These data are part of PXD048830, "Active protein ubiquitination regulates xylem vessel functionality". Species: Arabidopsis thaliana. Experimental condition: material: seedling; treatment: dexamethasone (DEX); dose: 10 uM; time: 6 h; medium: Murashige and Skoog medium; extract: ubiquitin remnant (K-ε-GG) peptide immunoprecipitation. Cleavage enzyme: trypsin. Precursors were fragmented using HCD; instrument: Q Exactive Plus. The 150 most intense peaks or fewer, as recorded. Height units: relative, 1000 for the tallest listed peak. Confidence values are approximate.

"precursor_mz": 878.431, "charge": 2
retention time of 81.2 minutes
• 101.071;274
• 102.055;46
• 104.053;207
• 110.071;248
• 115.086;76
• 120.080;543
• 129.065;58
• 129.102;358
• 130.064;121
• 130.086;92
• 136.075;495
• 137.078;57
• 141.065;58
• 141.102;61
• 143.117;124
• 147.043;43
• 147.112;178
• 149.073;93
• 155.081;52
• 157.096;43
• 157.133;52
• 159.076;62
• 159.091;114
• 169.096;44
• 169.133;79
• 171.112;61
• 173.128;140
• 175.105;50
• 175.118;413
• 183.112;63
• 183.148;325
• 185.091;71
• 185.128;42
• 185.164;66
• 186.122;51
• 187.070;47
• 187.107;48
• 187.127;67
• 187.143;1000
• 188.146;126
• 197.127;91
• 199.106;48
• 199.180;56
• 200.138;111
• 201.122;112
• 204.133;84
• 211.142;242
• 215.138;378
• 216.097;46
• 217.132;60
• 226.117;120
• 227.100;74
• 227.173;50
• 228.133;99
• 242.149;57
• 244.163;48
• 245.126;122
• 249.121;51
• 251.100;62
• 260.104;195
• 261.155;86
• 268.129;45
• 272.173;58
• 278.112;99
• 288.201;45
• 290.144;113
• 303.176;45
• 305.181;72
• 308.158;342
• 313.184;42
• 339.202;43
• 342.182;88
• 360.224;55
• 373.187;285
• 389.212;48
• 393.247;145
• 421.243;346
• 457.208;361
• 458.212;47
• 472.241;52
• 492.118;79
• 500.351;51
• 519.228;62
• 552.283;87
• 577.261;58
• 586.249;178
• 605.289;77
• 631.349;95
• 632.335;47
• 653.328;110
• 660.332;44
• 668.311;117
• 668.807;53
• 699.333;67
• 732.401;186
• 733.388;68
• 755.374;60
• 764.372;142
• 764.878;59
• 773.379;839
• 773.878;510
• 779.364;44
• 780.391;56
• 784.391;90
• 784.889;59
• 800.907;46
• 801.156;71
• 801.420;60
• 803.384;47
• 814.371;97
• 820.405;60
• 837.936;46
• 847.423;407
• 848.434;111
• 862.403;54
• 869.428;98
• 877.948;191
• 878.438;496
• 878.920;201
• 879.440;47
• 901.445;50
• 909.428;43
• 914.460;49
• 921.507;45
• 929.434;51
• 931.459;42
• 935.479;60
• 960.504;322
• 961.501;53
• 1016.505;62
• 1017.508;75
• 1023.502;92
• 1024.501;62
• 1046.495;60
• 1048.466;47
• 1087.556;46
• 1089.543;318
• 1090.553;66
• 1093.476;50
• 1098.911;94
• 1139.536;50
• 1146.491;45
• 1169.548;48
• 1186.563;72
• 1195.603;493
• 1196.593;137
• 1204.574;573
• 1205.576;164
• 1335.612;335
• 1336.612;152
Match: [-17.0265]-QVPLMDEIDTK[+114.0429]VDR
Posterior probability: 0.99
Theoretical neutral mass: 1754.8509 Da | Intensity explained: 38% | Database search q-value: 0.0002 | Protein's organism: Arabidopsis thaliana | Stretches of unproven order: Q1-V2
Ion assignments: imm(Q) (101.071); imm(E) (102.055); imm(M) (104.053); y1 (175.118); a2 (183.112); y2 (290.144); b3 (308.158); internal-PLM (342.182); y3 (389.212); a4 (393.247); b4 (421.243); internal-PLMD (457.208); internal-PLMD M+1 (458.212); y7-NH3++ (472.241); b5 (552.283); internal-PLMDE (586.249); y4 (631.349); y10++ (668.311); y10++ M+1 (668.807); internal-PLMDEI (699.333); y5 (732.401); y12-H2O++ (764.372); y12-H2O++ M+1 (764.878); y12++ (773.379); y12++ M+1 (773.878); y6 (847.423); precursor-H2O++ (869.428); b8 (909.428); y7 (960.504); y7 M+1 (961.501); y8 (1089.543); y8 M+1 (1090.553); y9-H2O (1186.563); y9 (1204.574); y9 M+1 (1205.576); y10 (1335.612); y10 M+1 (1336.612)